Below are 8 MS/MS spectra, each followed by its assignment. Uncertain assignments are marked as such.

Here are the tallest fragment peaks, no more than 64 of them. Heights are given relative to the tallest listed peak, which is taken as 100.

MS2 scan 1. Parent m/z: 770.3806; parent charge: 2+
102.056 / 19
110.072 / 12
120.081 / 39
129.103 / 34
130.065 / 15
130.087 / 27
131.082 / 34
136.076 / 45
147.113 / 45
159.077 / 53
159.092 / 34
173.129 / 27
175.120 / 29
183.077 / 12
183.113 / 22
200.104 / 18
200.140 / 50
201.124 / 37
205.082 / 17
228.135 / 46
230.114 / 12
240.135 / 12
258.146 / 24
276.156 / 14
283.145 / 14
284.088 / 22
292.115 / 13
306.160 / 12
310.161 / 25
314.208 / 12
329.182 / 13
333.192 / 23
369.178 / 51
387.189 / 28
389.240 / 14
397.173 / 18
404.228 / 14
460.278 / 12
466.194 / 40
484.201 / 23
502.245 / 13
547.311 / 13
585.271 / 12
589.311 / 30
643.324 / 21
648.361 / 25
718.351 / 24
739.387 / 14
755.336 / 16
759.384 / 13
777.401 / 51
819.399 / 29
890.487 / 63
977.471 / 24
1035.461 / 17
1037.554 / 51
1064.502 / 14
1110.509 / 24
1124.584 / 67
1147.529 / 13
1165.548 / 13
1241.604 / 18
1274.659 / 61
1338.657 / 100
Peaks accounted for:
mz,ion
147.113,y1+
276.156,y2+
1241.604,y9+
1338.657,y10+
200.104,b2+
129.103,y1-H2O+
130.087,y1-NH3+
258.146,y2-H2O+
387.189,y3-NH3+
1274.659,y10-CH4SO+
183.077,b2-NH3+
102.056,imm. E
120.081,imm. F
159.092,imm. W
Top hit: AQPPLFFWM(+15.99)QEK via the M+2 peak, probability 0.50 or AQPPLFFW(+15.99)MQEK via the M+2 peak, probability 0.10 or none of these, probability 0.40
Same sequence; the site is what is uncertain.

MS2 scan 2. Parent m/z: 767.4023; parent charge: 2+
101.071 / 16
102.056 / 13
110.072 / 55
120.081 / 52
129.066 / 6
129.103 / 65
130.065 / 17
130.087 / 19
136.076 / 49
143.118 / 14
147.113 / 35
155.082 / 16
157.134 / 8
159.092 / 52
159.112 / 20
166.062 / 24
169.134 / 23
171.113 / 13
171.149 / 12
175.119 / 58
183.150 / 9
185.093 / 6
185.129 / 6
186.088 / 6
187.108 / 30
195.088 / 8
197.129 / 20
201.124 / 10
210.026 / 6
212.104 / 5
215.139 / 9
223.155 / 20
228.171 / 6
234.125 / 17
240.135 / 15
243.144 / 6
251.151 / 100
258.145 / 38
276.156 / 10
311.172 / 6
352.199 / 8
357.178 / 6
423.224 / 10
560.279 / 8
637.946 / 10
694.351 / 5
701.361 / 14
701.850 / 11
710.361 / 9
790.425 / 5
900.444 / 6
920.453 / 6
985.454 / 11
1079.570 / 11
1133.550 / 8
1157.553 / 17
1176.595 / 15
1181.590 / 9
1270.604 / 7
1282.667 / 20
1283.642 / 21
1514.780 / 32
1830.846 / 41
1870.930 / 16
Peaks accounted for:
mz,ion
147.113,y1+
276.156,y2+
423.224,y3+
710.361,y12++
251.151,b2+
352.199,b3+
129.103,y1-H2O+
130.087,y1-NH3+
258.145,y2-H2O+
701.361,y12-H2O++
701.850,y12-NH3++
223.155,a2+
102.056,imm. E
110.072,imm. H
120.081,imm. F
Top hit: LHTENSLTTLFEK via the M+1 peak, probability 0.99
Modifications: none
Backbone bonds with an ion: 6 of 12
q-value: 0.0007
Residues the ladder does not order: E4-L10

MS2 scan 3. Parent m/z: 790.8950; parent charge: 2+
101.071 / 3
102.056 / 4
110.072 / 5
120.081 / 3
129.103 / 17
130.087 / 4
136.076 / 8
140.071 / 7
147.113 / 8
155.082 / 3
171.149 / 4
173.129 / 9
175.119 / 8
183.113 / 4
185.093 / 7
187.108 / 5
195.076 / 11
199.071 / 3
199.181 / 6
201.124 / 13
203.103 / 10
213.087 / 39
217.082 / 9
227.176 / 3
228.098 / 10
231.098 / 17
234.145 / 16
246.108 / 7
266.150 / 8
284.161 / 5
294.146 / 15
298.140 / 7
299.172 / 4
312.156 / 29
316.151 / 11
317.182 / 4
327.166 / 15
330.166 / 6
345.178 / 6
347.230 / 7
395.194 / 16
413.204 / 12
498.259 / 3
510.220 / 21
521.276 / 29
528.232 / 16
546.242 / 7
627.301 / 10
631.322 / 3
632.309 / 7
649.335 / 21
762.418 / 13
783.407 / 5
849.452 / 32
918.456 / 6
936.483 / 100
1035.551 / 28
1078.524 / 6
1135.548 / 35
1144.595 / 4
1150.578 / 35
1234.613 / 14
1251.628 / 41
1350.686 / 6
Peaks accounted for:
mz,ion
147.113,y1+
234.145,y2+
347.230,y3+
521.276,y4+
649.335,y5+
762.418,y6+
849.452,y7+
936.483,y8+
1035.551,y9+
1150.578,y10+
1251.628,y11+
1350.686,y12+
231.098,b2+
330.166,b3+
546.242,b5+
129.103,y1-H2O+
130.087,y1-NH3+
631.322,y5-H2O+
632.309,y5-NH3+
213.087,b2-H2O+
312.156,b3-H2O+
413.204,b4-H2O+
528.232,b5-H2O+
627.301,b6-H2O+
102.056,a1+
203.103,a2+
173.129,int. TV-CO
183.113,int. TV-H2O
187.108,int. VS
199.071,int. TD-H2O
201.124,int. TV
217.082,int. TD
298.140,int. VTD-H2O
316.151,int. VTD
101.071,imm. Q
Top hit: ETVTDVSSIQC(+71.04)LSK, probability 0.90
Modifications: propionamide on C11
Backbone bonds with an ion: 12 of 13
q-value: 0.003
Residues the ladder does not order: E1-T2

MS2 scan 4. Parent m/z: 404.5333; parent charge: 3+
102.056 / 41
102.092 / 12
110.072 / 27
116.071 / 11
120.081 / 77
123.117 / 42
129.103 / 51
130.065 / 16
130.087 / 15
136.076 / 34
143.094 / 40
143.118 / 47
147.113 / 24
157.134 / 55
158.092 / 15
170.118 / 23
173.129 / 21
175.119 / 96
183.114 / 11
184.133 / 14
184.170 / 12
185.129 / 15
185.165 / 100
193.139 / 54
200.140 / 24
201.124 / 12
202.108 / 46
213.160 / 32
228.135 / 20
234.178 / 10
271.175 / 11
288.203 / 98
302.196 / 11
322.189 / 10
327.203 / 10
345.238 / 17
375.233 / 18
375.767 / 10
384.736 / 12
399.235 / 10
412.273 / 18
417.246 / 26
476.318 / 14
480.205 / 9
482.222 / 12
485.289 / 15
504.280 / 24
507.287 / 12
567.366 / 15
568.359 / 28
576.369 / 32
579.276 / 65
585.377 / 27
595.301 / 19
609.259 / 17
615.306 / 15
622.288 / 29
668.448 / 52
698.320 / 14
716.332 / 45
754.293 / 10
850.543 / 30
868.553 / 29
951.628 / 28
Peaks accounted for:
mz,ion
175.119,y1+
288.203,y2+
417.246,y3+
504.280,y4+
213.160,b2+
327.203,b3+
579.276,b5+
158.092,y1-NH3+
271.175,y2-NH3+
399.235,y3-H2O+
615.306,y5-H2O+
754.293,y6-H2O+
185.165,a2+
480.205,int. INLD(+23.96)
102.056,imm. E
Top hit: VINLDESELR plus an aluminium ion in place of three protons (+23.958 Da), site not determined, probability 0.90

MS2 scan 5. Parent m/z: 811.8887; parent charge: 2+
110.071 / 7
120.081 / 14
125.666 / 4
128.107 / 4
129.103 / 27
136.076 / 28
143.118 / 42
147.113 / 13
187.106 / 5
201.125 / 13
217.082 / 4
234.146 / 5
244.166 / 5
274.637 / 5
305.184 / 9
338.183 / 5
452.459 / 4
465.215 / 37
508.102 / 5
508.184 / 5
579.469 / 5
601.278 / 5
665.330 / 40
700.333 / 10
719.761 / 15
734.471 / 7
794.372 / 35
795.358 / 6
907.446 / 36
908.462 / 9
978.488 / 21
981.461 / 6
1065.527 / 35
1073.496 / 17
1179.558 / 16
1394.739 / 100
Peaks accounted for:
mz,ion
147.113,y1+
234.146,y2+
305.184,y3+
465.215,y4+
665.330,y6+
794.372,y7+
978.488,y9+
1065.527,y10+
1179.558,y11+
129.103,y1-H2O+
143.118,a2+
201.125,int. SL
217.082,int. ES
Top hit: GLN(+0.98)GTNSALESLC(+57.02)ASK, probability 0.90
Modifications: deamidation on N3 and carbamidomethylation on C13
Backbone bonds with an ion: 9 of 15
Residues the ladder does not order: G1-T5, A8-L9, S11-L12

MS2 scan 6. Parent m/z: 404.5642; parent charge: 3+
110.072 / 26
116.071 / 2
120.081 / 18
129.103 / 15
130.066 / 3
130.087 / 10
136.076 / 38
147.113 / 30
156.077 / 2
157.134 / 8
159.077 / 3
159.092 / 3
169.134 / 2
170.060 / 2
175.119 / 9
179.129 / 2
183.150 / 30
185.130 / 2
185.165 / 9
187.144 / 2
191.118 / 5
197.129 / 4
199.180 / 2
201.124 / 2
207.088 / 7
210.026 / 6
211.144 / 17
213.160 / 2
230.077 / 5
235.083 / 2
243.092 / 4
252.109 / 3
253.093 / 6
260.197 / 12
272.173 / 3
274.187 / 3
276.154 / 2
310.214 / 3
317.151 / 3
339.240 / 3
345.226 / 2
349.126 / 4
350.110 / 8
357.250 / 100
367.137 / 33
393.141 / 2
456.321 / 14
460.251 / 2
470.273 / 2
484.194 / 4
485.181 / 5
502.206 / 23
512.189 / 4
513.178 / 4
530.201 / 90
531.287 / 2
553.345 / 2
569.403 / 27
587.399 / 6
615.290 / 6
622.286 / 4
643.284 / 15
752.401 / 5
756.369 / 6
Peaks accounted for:
mz,ion
147.113,y1+
260.197,y2+
357.250,y3+
179.129,y3++
456.321,y4+
569.403,y5+
253.093,b2+
367.137,b3+
530.201,b4+
643.284,b5+
756.369,b6+
129.103,y1-H2O+
130.087,y1-NH3+
339.240,y3-H2O+
235.083,b2-H2O+
349.126,b3-H2O+
350.110,b3-NH3+
512.189,b4-H2O+
513.178,b4-NH3+
502.206,a4+
615.290,a5+
169.134,int. VP-CO
183.150,int. PI-CO
185.165,int. LV-CO
197.129,int. VP
211.144,int. PI
213.160,int. LV
230.077,int. N(+0.98)N
310.214,int. LVP
393.141,int. N(+0.98)NY
110.072,imm. H
136.076,imm. Y
Top hit: HN(+0.98)NYILVPIK, probability 0.70 or HNN(+0.98)YILVPIK, probability 0.25
Same sequence; the site is what is uncertain.

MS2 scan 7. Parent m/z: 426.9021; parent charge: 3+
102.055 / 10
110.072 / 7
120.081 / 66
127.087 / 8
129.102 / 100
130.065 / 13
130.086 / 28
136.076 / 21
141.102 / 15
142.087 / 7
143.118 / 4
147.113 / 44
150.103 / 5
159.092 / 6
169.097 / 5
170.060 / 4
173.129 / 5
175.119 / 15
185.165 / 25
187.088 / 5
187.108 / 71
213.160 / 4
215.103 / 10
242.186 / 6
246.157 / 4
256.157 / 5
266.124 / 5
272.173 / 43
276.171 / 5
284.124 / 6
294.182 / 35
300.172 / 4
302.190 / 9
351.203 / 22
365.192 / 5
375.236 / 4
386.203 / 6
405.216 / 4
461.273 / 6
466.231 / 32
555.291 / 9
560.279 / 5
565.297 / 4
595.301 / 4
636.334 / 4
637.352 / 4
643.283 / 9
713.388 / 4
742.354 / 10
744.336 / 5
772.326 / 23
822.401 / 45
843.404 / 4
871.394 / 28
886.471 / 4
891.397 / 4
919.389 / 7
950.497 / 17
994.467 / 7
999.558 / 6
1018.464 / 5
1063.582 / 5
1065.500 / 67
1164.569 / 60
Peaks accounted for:
mz,ion
147.113,y1+
294.182,y2+
351.203,y3+
466.231,y4+
565.297,y5+
636.334,y6+
822.401,y8+
950.497,y9+
1063.582,y10+
215.103,b2+
713.388,b7+
129.102,y1-H2O+
130.086,y1-NH3+
276.171,y2-H2O+
187.108,a2+
386.203,int. KGEA
102.055,imm. E
120.081,imm. F
Top hit: DVLKGEAVDGFK via the M+1 peak, probability 0.90
Modifications: none
Backbone bonds with an ion: 9 of 11
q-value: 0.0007
Residues the ladder does not order: D1-V2, G5-E6

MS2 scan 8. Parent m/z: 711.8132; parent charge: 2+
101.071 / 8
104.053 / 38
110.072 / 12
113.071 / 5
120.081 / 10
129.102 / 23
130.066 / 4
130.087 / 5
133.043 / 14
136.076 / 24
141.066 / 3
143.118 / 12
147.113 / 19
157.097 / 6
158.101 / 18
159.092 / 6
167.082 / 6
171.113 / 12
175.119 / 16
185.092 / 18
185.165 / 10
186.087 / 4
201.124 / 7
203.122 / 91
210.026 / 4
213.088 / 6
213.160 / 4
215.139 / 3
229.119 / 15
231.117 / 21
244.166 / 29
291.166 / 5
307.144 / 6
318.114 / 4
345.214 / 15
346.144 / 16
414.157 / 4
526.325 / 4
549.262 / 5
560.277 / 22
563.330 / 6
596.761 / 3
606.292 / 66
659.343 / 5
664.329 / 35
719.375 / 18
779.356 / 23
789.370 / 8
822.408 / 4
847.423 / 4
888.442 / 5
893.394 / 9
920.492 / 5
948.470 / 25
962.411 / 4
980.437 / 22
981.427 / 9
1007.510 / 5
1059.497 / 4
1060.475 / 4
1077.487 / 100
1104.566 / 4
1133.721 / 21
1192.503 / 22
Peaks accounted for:
mz,ion
147.113,y1+
244.166,y2+
345.214,y3+
664.329,y6+
779.356,y7+
893.394,y8+
980.437,y9+
1077.487,y10+
1192.503,y11+
596.761,y11++
231.117,b2+
346.144,b3+
129.102,y1-H2O+
130.087,y1-NH3+
203.122,a2+
157.097,int. PS-CO
167.082,int. PS-H2O
185.092,int. PS
213.088,int. DP
104.053,imm. M
120.081,imm. F
Top hit: MVDPSNN(+0.98)GFDTPK, probability 0.99
Modifications: deamidation on N7
Backbone bonds with an ion: 9 of 12
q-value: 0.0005
Residues the ladder does not order: M1-V2, G8-D10

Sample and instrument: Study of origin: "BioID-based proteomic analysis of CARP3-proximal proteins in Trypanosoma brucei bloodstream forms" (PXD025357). The biological source of the sample is Trypanosoma brucei. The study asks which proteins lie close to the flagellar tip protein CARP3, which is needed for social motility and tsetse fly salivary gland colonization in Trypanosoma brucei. Proteolysis was carried out with trypsin. Acquisition was done on Q Exactive. Fragment peaks have been charge-reduced to 1+ wherever their charge could be determined.